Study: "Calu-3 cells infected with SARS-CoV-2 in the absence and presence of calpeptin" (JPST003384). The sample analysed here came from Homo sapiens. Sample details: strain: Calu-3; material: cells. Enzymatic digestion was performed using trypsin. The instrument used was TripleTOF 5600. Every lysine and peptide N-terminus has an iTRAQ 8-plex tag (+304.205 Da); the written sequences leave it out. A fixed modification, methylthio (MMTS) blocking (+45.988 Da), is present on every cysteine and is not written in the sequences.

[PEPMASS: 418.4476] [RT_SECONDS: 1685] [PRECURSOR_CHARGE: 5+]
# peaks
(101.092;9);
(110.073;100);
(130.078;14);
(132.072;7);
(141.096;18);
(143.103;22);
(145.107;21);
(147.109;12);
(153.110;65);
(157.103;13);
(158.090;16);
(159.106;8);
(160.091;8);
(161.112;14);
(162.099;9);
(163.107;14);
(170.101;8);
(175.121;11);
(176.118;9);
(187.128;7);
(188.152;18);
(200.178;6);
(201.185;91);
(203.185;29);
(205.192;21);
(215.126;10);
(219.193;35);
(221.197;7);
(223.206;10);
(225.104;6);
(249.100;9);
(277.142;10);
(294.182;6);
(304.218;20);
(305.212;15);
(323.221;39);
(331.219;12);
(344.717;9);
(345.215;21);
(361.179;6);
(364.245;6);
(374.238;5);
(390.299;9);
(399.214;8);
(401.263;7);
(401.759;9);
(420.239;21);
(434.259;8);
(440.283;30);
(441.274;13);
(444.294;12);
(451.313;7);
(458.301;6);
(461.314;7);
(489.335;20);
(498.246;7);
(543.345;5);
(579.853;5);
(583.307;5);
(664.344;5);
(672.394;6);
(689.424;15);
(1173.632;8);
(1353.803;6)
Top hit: RVEILNEHRGEK 99%
Formula: C76[13C]14H154N28[15N]2O26; Explained intensity: 20%; Bonds covered: 6 of 11; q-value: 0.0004; Species: Homo sapiens; Measured neutral mass: 2087.202 Da; Residues the ladder does not order: V2-E3, N6-E7, H8-E11
Fragment assignments:
immonium H 110.073
intact tag 305.212
b3^2 345.215
b4^2 401.759
y1 451.313
b5^2 458.301
b1 461.314
b7^2 579.853
b3-NH3 672.394
b3 689.424
y7 1173.632